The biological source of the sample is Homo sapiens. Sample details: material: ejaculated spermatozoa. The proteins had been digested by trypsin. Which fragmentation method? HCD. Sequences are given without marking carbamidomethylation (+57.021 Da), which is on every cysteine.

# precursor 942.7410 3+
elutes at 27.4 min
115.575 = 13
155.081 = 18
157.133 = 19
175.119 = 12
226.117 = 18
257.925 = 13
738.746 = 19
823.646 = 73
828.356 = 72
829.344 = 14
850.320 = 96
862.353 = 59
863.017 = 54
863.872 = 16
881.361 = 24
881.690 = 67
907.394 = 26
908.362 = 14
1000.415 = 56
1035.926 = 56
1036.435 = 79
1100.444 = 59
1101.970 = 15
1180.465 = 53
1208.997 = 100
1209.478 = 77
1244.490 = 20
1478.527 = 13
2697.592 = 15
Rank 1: ALGPAGCEADASAPATCAEMRCEFGAR
Reliability: 90%
Other candidates: n/a
Calculated mass: 2825.1990 Da
Precursor error: +0.8 ppm
Explained intensity: 64%
Taxon: Homo sapiens
Measured neutral mass: 2825.201 Da
Order not fixed by the main ion series: A1-L2, D10-A11, P14-A26
Ion assignments:
int(GP) 155.081
a2 157.133
y1 175.119
int(GPA) 226.117
y14²⁺ 828.356
y24³⁺ 862.353
y15²⁺ 863.872
y25³⁺ 881.361
y25³⁺ iso1 881.690
y16²⁺ 907.394
y18²⁺ 1000.415
y19²⁺ 1035.926
y19²⁺ iso1 1036.435
y20²⁺ 1100.444
y21²⁺ 1180.465
y22²⁺ 1208.997
y23²⁺ 1244.490